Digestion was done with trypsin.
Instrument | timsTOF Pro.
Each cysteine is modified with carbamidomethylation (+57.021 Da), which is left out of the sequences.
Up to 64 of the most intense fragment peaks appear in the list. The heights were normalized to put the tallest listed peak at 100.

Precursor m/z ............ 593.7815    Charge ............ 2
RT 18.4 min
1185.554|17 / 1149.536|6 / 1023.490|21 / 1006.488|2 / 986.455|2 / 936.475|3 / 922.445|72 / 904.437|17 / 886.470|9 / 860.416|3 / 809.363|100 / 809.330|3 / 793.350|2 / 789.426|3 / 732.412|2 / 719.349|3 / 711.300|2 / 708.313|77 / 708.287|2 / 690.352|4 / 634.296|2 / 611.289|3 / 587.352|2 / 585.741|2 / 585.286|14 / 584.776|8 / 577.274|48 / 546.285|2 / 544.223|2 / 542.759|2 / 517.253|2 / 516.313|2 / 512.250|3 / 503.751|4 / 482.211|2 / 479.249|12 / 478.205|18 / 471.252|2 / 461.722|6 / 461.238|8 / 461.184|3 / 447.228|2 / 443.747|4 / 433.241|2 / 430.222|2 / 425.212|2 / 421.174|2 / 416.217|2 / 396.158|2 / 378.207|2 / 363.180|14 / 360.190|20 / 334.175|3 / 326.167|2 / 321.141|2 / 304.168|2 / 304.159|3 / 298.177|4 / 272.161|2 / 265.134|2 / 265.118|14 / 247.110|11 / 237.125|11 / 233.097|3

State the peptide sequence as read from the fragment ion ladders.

The neutral mass is 1185.548 Da for the 2+ precursor at m/z 593.7815.

y series, read from the C-terminus, starting from water plus a proton (19.018):
y(n) 363.180: +344.162 = residues left unassigned
y(n) 478.205: +115.025 = D
y(n) 577.274: +99.069 = V
y(n) 708.313: +131.039 = M
y(n) 809.363: +101.050 = T
y(n) 922.445: +113.082 = L/I
y(n) 1023.490: +101.045 = T
Going from the last y ion to the whole peptide (MH+): 163.07 = Y

The b ladder begins at 1.007 (a proton) and is read from the N-terminus:
b2 265.118: +264.111 = a gap (could be T + Y, in either order)
b4 479.249: +214.131 = a gap (could be L/I + T, in either order)

From these steps alone: YTLTMVD[344.162 Da]. L is written for L/I.

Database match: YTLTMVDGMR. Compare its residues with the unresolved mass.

The gap of 344.162 is GMR, calculated 344.163.
Its calculated mass is 1185.552 Da, and the precursor gives 1185.548.

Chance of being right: 0.99
Interpreted peaks:
237.125 → a2
247.110 → b2-H2O
265.118 → b2
360.190 → b3-H2O
363.180 → y3
447.228 → int. TLTM
461.184 → y4-NH3
461.238 → b4-H2O
461.722 → y8++
478.205 → y4
479.249 → b4
512.250 → y9++
577.274 → y5
584.776 → precursor-H2O++
708.313 → y6
809.363 → y7
904.437 → y8-H2O
922.445 → y8
1023.490 → y9